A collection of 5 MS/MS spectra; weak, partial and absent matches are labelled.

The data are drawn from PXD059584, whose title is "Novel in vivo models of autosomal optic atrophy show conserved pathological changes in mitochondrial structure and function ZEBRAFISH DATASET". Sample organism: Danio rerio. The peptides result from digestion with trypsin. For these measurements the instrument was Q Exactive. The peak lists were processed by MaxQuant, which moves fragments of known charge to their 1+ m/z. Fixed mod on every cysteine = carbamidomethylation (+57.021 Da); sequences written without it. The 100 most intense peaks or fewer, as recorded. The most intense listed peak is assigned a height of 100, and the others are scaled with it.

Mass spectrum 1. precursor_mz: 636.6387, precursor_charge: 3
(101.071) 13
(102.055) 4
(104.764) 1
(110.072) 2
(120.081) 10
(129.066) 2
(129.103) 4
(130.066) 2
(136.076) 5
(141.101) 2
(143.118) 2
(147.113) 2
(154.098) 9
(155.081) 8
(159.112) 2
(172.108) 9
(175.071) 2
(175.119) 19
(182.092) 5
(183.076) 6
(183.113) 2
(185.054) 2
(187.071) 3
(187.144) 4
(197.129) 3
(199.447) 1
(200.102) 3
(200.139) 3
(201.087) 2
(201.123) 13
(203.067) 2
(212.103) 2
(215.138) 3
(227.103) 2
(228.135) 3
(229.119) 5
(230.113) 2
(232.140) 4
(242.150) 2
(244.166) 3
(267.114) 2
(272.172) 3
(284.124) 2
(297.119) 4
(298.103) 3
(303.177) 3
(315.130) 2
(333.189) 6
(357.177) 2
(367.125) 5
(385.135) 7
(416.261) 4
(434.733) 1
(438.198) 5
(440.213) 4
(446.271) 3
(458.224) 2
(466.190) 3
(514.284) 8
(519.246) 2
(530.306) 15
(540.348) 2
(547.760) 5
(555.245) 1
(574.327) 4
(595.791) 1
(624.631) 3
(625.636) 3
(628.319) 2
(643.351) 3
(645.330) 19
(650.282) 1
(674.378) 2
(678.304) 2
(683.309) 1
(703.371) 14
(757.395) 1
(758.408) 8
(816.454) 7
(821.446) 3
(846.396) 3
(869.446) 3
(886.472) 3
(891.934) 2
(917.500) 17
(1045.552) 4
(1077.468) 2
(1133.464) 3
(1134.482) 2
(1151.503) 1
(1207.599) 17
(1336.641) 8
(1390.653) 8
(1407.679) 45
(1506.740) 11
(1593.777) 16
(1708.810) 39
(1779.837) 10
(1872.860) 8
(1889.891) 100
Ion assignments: 175.119 -> y1 +R; 303.177 -> y2 +Q; 416.261 -> y3 +L; 530.306 -> y4 +N; 645.330 -> y5 +D; 758.408 -> y6 +I; 886.472 -> y7 +Q; 519.246 -> y8++ +E[+21.9819]; 547.760 -> y9++ +G; 1207.599 -> y10 +L; 1336.641 -> y11 +E; 1407.679 -> y12 +A; 1506.740 -> y13 +V; 1593.777 -> y14 +S; 1708.810 -> y15 +D; 1779.837 -> y16 +A; 200.102 -> b2 +QA; 315.130 -> b3 +D; 869.446 -> y7-NH3; 434.733 -> y7-H2O++; 595.791 -> y10-NH3++; 1390.653 -> y12-NH3; 846.396 -> y15-NH3++; 182.092 -> b2-H2O; 183.076 -> b2-NH3; 297.119 -> b3-H2O; 298.103 -> b3-NH3; 385.135 -> b4-NH3; 555.245 -> b6-NH3; 683.309 -> b7-H2O; 1133.464 -> b11-NH3; 101.071 -> a1; 172.108 -> a2; 175.071 -> internal DS-CO; 185.054 -> internal DS-H2O; 187.071 -> internal AD; 200.139 -> internal NL-CO; 201.087 -> internal AE; 201.123 -> internal ID-CO; 203.067 -> internal DS; 228.135 -> internal NL; 229.119 -> internal ID; 242.150 -> internal QI; 357.177 -> internal QID; 102.055 -> E immonium
Candidate sequences:
  QADSVAELGEQIDNLQR, carrying a sodium ion in place of a proton (+21.982 Da) at an undetermined site (good)
Neutral mass: 1906.894 Da

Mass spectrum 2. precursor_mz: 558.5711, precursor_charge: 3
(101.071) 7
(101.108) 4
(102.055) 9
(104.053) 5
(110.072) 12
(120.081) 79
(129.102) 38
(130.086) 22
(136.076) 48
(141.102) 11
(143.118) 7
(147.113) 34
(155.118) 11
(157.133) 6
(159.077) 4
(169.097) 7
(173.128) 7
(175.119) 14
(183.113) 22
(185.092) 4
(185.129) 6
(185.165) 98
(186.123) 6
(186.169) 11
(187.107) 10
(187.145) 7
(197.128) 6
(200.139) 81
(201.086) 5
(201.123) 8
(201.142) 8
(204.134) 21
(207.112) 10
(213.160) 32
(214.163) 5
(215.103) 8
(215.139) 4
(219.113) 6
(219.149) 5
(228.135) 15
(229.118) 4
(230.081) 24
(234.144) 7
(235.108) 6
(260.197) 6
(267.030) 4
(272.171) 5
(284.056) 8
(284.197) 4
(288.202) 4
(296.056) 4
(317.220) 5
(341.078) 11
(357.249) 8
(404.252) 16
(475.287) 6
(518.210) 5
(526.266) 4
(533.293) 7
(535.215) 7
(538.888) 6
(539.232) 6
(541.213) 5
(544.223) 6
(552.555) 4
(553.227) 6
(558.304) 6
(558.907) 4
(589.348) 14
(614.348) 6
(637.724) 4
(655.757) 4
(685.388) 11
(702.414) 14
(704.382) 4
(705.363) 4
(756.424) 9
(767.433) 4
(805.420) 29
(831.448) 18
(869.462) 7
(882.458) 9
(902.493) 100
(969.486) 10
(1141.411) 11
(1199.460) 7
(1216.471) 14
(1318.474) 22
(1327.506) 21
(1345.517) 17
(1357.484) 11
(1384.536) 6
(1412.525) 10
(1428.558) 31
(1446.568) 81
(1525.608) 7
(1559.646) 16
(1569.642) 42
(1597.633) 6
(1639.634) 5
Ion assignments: 147.113 -> y1 +K; 204.134 -> y2 +G; 317.220 -> y3 +I; 404.252 -> y4 +S; 533.293 -> y5 +E; 544.223 -> y10++; 1216.471 -> y11 +E; 1345.517 -> y12 +E; 1446.568 -> y13 +T; 1559.646 -> y14 +L; 228.135 -> b2 +NL; 1141.411 -> b10; 1357.484 -> b12 +ES; 129.102 -> y1-H2O; 130.086 -> y1-NH3; 186.123 -> y2-H2O; 187.107 -> y2-NH3; 535.215 -> y10-H2O++; 1199.460 -> y11-NH3; 1327.506 -> y12-H2O; 1428.558 -> y13-H2O; 200.139 -> a2; 101.071 -> Q immonium; 101.108 -> K immonium; 102.055 -> E immonium; 104.053 -> M immonium; 201.142 -> a2 13C
Candidate sequences:
  NLTEEMAAQDESIGK with a calcium ion in place of two protons (+37.947 Da); the site is not settled (good)
Neutral mass: 1672.691 Da

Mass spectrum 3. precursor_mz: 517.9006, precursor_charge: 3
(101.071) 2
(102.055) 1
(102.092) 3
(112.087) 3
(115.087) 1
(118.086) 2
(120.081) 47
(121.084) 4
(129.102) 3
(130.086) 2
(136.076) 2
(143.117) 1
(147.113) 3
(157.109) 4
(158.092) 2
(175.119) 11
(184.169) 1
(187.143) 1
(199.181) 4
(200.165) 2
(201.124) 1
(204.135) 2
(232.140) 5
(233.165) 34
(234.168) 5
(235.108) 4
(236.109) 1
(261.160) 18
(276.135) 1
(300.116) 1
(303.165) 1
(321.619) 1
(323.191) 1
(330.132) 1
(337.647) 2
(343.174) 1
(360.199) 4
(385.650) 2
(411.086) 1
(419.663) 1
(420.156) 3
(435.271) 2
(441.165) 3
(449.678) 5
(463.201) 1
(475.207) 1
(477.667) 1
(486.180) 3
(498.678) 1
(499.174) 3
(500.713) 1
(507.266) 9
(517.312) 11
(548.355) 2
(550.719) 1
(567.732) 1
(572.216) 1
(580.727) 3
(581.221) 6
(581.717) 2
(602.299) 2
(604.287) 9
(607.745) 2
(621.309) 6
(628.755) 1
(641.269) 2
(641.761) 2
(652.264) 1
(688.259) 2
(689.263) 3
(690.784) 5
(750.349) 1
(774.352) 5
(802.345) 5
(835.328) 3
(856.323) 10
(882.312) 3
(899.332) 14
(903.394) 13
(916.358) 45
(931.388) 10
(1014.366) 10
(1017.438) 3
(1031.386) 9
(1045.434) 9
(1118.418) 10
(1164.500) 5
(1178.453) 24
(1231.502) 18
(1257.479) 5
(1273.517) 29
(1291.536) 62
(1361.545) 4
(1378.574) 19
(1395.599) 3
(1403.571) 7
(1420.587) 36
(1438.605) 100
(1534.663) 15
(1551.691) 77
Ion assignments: 175.119 -> y1 +R; 232.140 -> y2 +G; 360.199 -> y3 +Q; 507.266 -> y4 +F; 621.309 -> y5 +N; 750.349 -> y6 +E; 1031.386 -> y8 +D[+37.9469]Q; 1178.453 -> y9 +F; 1291.536 -> y10 +L; 1438.605 -> y11 +F; 261.160 -> b2 +IF; 802.345 -> b6; 931.388 -> b7 +E; 1045.434 -> b8 +N; 157.109 -> y1-H2O; 158.092 -> y1-NH3; 343.174 -> y3-NH3; 604.287 -> y5-NH3; 1014.366 -> y8-NH3; 580.727 -> y9-H2O++; 581.221 -> y9-NH3++; 1273.517 -> y10-H2O; 1420.587 -> y11-H2O; 233.165 -> a2; 774.352 -> a6; 903.394 -> a7; 1017.438 -> a8; 1551.691 -> p; 276.135 -> internal FQ; 101.071 -> Q immonium; 102.055 -> E immonium; 112.087 -> R-NH3 immonium; 120.081 -> F immonium; 121.084 -> F immonium 13C; 234.168 -> a2 13C
Candidate sequences:
  IFLFDQENFQGR with a calcium ion in place of two protons (+37.947 Da); the site is not settled (good)
Protein: Beta-crystallin B1 (crybb1, Q6DGZ8) | Taxon: Danio rerio | Neutral mass: 1550.680 Da

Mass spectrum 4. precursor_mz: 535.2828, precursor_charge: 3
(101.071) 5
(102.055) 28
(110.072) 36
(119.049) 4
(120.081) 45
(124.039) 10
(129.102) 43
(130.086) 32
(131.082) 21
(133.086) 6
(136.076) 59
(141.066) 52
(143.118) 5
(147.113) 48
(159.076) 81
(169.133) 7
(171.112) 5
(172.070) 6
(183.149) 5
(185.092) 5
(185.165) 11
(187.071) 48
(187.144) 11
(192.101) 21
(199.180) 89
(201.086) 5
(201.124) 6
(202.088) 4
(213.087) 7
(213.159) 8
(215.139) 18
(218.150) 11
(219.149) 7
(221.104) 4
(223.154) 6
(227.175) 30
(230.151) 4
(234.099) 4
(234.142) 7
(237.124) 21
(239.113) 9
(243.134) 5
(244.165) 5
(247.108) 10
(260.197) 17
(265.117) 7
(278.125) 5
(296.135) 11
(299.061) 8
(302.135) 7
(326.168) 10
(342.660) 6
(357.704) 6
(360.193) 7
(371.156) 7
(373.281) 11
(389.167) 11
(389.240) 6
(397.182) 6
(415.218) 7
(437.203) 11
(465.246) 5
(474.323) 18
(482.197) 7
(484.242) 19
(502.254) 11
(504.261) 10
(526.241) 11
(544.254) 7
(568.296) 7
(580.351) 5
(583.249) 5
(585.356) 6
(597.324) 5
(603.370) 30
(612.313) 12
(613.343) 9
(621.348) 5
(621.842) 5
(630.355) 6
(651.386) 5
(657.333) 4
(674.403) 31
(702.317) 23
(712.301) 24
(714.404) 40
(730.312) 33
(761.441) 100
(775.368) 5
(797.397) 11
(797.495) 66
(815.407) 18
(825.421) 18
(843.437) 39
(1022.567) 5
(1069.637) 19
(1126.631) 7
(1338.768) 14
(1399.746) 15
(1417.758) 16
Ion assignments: 147.113 -> y1 +K; 260.197 -> y2 +I; 373.281 -> y3 +L; 187.144 -> y3++; 474.323 -> y4 +T; 603.370 -> y5 +E; 674.403 -> y6 +A; 761.441 -> y7 +S; 630.355 -> y11++; 1417.758 -> y13 +GT; 187.071 -> b2 +GE; 482.197 -> b5 +GTH; 583.249 -> b6 +T; 730.312 -> b7 +F; 129.102 -> y1-H2O; 130.086 -> y1-NH3; 585.356 -> y5-H2O; 621.348 -> y11-H2O++; 621.842 -> y11-NH3++; 1399.746 -> y13-H2O; 712.301 -> b7-H2O; 159.076 -> a2; 702.317 -> a7; 278.125 -> internal GTH-H2O; 296.135 -> internal GTH; 302.135 -> internal AET; 389.167 -> internal SAET; 397.182 -> internal GTHT; 415.218 -> internal AETL; 102.055 -> E immonium; 110.072 -> H immonium; 120.081 -> F immonium
Candidate sequences:
  GEGTHTFISAETLIK (fair)
Neutral mass: 1602.827 Da

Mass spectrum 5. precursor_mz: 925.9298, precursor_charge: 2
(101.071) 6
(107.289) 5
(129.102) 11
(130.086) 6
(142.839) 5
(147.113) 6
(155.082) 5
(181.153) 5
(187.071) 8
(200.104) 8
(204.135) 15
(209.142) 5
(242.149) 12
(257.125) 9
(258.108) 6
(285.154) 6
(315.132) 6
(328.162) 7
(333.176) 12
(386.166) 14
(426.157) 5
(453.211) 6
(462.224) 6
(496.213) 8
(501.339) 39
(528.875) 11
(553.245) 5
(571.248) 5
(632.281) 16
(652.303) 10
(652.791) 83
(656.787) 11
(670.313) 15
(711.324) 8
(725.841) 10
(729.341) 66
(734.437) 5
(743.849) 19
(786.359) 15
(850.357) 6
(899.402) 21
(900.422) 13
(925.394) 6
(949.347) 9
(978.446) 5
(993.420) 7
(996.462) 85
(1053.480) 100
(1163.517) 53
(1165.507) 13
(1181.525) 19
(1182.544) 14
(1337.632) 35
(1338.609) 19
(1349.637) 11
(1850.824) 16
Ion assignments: 147.113 -> y1 +K; 204.135 -> y2 +G; 333.176 -> y3 +E; 462.224 -> y4 +E; 632.281 -> y6 +P[+15.9949]G; 729.341 -> y7 +P; 786.359 -> y8 +G; 899.402 -> y9 +P[+15.9949]; 996.462 -> y10 +P; 1053.480 -> y11 +G; 1181.525 -> y12 +Q; 1337.632 -> y14 +GV; 187.071 -> b2 +GE; 258.108 -> b3 +A; 315.132 -> b4 +G; 386.166 -> b5 +A; 571.248 -> b7 +QG; 670.313 -> b8 +V; 129.102 -> y1-H2O; 130.086 -> y1-NH3; 711.324 -> y7-H2O; 978.446 -> y10-H2O; 1163.517 -> y12-H2O; 496.213 -> b6-H2O; 553.245 -> b7-H2O; 652.303 -> b8-H2O; 155.082 -> internal GP; 200.104 -> internal AQ; 257.125 -> internal GAQ; 285.154 -> internal QGV; 328.162 -> internal AGAQ; 101.071 -> Q immonium
Candidate sequences:
  GEAGAQGVQGPP[+15.9949]GPP[+15.9949]GEEGK (fair)
Neutral mass: 1849.845 Da